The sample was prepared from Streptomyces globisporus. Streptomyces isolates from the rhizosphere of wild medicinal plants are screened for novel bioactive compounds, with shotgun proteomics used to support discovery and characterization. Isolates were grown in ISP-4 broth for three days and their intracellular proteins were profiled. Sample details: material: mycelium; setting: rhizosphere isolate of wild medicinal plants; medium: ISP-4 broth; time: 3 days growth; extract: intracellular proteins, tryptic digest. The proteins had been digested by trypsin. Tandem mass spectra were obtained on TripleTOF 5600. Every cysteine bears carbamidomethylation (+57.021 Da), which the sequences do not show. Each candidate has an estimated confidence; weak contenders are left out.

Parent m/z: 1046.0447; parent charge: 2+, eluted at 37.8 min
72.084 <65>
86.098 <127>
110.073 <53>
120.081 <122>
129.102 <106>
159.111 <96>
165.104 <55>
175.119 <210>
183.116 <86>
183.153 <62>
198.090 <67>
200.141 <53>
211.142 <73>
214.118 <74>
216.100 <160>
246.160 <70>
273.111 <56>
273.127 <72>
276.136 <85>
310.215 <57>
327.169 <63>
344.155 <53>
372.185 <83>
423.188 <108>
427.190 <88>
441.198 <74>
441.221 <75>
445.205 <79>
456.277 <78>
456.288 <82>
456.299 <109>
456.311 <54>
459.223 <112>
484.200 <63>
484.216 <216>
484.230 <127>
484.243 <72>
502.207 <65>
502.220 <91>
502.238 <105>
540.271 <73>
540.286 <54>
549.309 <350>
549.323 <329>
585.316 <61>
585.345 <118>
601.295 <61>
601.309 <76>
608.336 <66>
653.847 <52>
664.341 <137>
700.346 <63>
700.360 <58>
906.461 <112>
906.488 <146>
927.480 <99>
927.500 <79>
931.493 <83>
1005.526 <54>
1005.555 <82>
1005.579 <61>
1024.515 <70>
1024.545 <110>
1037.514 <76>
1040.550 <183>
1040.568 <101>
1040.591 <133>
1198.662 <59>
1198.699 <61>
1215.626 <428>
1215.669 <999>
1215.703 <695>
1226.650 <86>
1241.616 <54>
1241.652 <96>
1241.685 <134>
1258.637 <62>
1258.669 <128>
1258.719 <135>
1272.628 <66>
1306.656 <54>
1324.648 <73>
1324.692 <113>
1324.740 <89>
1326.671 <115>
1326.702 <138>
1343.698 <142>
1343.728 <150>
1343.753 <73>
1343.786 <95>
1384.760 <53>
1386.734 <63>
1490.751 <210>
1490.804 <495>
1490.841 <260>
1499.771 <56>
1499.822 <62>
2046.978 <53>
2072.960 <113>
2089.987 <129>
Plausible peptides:
1. (carb)-SVNTGVFQPLVNKDFGVAR [0.85]
Modifications: carbamylation on the N-terminus | Calculated monoisotopic mass: 2090.0909 Da | Mass error: -7.7 ppm | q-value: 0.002 | From protein: Peptidase S8 and S53, subtilisin, kexin, sedolisin (SGL43_05262, A0ABM9H3L1) | Position in protein: 906-924 | Neutral mass: 2090.075 Da
Fragment annotation: 86.098 [immonium L/I]; 120.081 [immonium F]; 175.119 [y1]; 246.160 [y2]; 310.215 [internal PLV]; 344.155 [b3]; 372.185 [internal VNTG]; 427.190 [b4-H2O]; 445.205 [b4]; 484.216 [b5-H2O]; 502.220 [b5]; 549.309 [y5]; 601.295 [b6]; 608.336 [y11++]; 664.341 [y6]; 906.488 [y8]; 931.493 [y17++]; 1005.555 [y9]; 1198.662 [y11-NH3]; 1215.669 [y11]; 1326.702 [y12-NH3]; 1343.753 [y12]; 1490.804 [y13]